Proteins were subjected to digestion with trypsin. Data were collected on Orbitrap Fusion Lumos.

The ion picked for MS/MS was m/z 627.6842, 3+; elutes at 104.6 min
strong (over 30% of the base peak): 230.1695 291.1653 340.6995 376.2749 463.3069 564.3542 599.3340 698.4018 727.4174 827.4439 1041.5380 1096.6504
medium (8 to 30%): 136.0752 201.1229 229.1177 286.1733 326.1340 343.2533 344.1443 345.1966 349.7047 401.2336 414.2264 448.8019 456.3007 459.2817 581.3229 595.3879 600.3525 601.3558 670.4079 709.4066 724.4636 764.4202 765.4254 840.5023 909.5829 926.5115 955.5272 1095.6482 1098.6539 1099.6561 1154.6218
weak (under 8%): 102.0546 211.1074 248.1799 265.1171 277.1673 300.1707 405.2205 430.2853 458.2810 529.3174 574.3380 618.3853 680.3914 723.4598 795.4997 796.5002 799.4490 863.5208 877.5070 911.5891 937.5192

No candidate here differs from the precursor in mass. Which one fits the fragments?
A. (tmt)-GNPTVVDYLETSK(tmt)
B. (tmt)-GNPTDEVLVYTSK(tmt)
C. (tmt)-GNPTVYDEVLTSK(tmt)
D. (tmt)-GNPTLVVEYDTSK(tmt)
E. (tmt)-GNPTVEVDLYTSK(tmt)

(E)
Totals of matched b and y ions: 6 for A, 7 for B, 6 for C, 5 for D and 13 for E.

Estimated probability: 99%
Explained peaks: {"102.05": "immonium E", "136.08": "immonium Y", "201.12": "int TV", "211.11": "int VE-H2O", "229.12": "int VE", "230.17": "tag ion", "265.12": "int YT", "326.13": "int EVD-H2O", "344.14": "int EVD", "376.27": "y1", "401.23": "b2", "463.31": "y2", "564.35": "y3", "581.32": "b4-H2O", "599.33": "b4", "670.41": "a5", "680.39": "b5-H2O", "698.40": "b5", "709.41": "y4-H2O", "727.42": "y4", "799.45": "a6", "827.44": "b6", "840.50": "y5", "926.51": "b7", "937.52": "y6-H2O", "955.53": "y6", "1041.54": "b8", "1154.62": "b9"}